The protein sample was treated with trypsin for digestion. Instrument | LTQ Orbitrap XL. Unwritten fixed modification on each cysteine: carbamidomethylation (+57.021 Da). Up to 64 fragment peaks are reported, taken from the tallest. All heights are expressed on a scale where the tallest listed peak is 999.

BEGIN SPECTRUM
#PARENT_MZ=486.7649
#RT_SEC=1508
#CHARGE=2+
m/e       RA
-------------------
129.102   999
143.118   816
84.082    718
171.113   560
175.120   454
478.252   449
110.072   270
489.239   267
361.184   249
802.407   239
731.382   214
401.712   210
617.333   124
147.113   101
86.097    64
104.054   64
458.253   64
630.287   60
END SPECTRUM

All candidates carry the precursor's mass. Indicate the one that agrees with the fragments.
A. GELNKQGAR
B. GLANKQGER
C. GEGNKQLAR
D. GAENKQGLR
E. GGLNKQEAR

B, peptide GLANKQGER.

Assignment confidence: 99%
Marked peaks: a2 (143.118) | imm(K-NH3) (84.082) | b2 (171.113) | y1 (175.120) | p-NH3^2 (478.252) | y4 (489.239) | y3 (361.184) | y7 (802.407) | y6 (731.382) | y7^2 (401.712) | y5 (617.333) | imm(L/I) (86.097) | y8^2 (458.253)